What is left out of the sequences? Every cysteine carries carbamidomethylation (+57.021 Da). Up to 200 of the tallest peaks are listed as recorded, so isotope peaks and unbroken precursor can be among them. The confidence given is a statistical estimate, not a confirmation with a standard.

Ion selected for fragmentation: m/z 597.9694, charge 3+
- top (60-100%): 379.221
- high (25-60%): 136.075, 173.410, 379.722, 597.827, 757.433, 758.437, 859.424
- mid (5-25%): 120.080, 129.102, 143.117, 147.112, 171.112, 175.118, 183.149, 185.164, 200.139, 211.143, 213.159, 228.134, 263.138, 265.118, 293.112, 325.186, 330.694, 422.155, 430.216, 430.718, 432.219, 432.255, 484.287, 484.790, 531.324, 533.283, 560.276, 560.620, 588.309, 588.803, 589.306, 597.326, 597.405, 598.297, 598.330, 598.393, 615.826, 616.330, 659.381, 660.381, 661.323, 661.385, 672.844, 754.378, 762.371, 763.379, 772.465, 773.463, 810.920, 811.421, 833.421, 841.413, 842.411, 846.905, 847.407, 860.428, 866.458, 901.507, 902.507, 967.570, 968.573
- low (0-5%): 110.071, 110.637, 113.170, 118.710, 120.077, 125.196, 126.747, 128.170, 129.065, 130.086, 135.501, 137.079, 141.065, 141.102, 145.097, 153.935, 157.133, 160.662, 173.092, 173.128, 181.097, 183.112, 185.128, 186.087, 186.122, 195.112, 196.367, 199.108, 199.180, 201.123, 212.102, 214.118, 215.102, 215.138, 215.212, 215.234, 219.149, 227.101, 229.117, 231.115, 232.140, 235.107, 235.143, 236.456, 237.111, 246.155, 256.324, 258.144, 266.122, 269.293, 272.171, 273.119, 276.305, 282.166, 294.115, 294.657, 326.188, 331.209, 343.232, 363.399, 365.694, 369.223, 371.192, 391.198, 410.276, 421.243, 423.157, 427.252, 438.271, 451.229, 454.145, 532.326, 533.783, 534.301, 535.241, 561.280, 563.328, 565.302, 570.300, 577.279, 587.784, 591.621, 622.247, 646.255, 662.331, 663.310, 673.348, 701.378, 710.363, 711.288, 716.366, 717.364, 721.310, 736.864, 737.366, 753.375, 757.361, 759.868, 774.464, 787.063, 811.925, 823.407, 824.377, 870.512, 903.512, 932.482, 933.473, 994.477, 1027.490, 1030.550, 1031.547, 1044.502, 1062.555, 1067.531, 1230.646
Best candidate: VLVDSSFGQPTTQGEAR
Reliability: high, 99%
Formula: C76H122N22O28 | Calculated mass: 1790.8799 Da | Precursor error: +3.6 ppm | Explained intensity: 19% | Species: Homo sapiens | Order taken from the database: V3-D4, S5-F7, G8-Q9, G14-E15
Fragment matches: 175.118 y1, 246.155 y2, 432.219 y4, 560.276 y5, 661.323 y6, 762.371 y7, 859.424 y8, 430.216 y8 2+, 1044.502 y10, 846.905 y16 2+, 213.159 b2, 427.252 b4, 841.413 y8-H2O, 185.164 a2, 120.080 imm(F), 430.718 y8 2+ isotope, 561.280 y5 isotope, 662.331 y6 isotope, 763.379 y7 isotope, 842.411 y8-H2O isotope, 847.407 y16 2+ isotope, 860.428 y8 isotope
Likely interfering peptide: YEELQVTVGR (2+, m/z 597.31): 232.140 y2, 293.112 b2, 331.209 y3, 422.155 b3, 432.255 y4, 531.324 y5, 535.241 b4, 659.381 y6, 772.465 y7, 901.507 y8, 1030.550 y9

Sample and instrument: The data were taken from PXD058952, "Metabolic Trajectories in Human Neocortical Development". The biological material was derived from Homo sapiens. Digestion was done with trypsin. MS2 spectra: HCD, acquired on Orbitrap Fusion.